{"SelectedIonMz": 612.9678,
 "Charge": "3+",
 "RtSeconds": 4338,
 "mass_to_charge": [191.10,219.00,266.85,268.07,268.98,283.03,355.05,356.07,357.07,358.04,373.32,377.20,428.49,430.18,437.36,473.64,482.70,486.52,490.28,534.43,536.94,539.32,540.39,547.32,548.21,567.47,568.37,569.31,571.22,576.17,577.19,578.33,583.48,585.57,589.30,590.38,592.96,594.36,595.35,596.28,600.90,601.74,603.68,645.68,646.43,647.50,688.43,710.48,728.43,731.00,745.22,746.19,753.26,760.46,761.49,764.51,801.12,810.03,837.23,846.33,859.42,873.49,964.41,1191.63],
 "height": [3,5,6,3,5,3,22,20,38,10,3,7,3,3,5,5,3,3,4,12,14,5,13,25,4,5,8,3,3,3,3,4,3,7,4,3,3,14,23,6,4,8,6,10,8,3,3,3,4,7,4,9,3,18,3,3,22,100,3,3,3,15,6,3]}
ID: SMPGMMETVLNVGLTEK (confident)
PTMs: none
Calculated monoisotopic mass: 1835.8831 Da
Share of listed intensity explained: 45%
Cleavages seen: 8 of 16
Residues the ladder does not order: S1-M2, P3-G4, M5-V9, T15-K17
Fragment annotation: a2 191.10, b2 219.00, b4 373.32, y3 377.20, y8 2+ 437.36, b9 2+ 482.70, y4 490.28, b10 2+ 539.32, y5 547.32, y5 isotope 548.21, b12 2+ 645.68, b14 2+ 731.00, b7-H2O 746.19, y7 760.46, y15-H2O 2+ 801.12, y15 2+ 810.03, y8 873.49, b9 964.41, b11 1191.63

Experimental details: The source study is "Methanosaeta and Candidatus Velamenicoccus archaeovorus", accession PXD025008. Conditions of this sample: run type: fraction series; organism: Methanosaeta and Candidatus Velamenicoccus archaeovorus (enrichment culture); material: cells; medium: methanogenic medium with limonene as carbon source; extract: 10 000 S pellet (10kS cells); fraction: gel slice 01. Digestion enzyme: trypsin. These are CID spectra acquired on LTQ Orbitrap Velos. Fragment tolerance: 0.5 m/z.